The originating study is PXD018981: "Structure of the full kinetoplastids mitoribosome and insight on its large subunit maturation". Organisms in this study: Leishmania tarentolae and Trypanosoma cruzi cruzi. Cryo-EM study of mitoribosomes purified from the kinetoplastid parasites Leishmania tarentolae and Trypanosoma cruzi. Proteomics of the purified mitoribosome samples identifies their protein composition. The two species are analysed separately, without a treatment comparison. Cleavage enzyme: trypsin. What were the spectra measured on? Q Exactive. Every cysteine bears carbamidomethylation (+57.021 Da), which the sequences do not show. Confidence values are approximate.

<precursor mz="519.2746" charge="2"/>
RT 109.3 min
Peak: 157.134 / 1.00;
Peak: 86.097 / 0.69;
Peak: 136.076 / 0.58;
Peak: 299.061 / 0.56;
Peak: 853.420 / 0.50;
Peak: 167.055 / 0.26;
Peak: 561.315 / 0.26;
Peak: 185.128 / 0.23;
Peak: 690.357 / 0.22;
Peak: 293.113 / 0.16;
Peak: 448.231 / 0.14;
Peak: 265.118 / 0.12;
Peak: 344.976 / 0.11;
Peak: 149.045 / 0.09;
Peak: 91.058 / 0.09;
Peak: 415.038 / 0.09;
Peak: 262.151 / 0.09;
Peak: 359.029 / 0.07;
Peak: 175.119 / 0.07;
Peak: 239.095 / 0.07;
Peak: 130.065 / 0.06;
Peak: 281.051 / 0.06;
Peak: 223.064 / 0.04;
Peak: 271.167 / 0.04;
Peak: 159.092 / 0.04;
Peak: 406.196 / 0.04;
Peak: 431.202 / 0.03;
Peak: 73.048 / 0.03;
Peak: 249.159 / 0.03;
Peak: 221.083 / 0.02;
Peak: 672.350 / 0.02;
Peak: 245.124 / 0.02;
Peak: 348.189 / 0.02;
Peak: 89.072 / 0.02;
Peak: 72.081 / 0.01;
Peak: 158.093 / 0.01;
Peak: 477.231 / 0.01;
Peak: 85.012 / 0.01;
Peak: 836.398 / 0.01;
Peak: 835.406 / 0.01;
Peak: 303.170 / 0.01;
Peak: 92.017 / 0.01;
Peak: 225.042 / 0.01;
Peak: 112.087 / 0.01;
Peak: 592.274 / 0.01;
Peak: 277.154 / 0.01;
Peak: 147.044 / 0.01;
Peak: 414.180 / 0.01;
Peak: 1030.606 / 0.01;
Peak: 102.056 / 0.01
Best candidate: AIYELWSR
Posterior probability: 0.99
Modified residues: none
Chemical formula: C49H72N12O13
Error: +0.4 ppm
Share of listed intensity explained: 72%
Organism: Leishmania tarentolae
Precursor neutral mass: 1036.535 Da
Peak identities: y1 175.119, y2 262.151, y3 448.231, y4 561.315, y5 690.357, y6 853.420, b2 185.128, b3 348.189, b4 477.231, y1-17 158.093, y2-17 245.124, y3-17 431.202, y5-18 672.350, y6-18 835.406, y6-17 836.398, a2 157.134, IY-28 internal 249.159, YE-28 internal 265.118, IY internal 277.154, YE internal 293.113, IYE internal 406.196, YELW internal 592.274, immonium L/I 86.097, immonium E 102.056, immonium R-17 112.087, immonium Y 136.076, immonium W 159.092